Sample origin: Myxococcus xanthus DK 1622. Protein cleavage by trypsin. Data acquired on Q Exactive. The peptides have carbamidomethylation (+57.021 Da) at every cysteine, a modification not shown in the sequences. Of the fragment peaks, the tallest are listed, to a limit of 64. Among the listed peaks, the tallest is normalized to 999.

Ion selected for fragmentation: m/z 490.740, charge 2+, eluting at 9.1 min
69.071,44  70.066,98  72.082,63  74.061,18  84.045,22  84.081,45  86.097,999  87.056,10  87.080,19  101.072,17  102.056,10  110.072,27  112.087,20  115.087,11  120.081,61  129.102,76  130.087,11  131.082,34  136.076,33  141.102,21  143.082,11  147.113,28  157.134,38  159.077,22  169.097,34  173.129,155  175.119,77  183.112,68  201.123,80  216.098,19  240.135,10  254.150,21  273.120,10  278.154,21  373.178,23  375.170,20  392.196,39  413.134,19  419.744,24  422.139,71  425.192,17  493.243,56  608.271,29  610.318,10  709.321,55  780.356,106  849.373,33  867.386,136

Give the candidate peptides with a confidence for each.
ISATDTNMK
Match confidence: almost certain, 99%

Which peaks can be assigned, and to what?
  74.061 imm. T
  84.081 imm. K-17
  86.097 imm. L/I
  87.056 imm. N
  129.102 y1-18
  130.087 y1-17
  131.082 int SA-28
  147.113 y1
  159.077 int SA
  173.129 a2
  183.112 b2-18
  201.123 b2
  216.098 int TN
  254.150 b3-18
  278.154 y2
  375.170 y3-17
  392.196 y3
  425.192 y8-18^2+
  493.243 y4
  608.271 y5
  709.321 y6
  780.356 y7
  849.373 y8-18
  867.386 y8

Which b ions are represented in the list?
b2.

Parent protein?
Lipoprotein (MXAN_7199, Q1CWB1), residues 626 to 634.

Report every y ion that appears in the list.
y1, y2, y3, y4, y5, y6, y7 and y8.

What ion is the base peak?
m/z: 86.097 | Ion: imm. L/I | Description: the immonium ion of leucine or isoleucine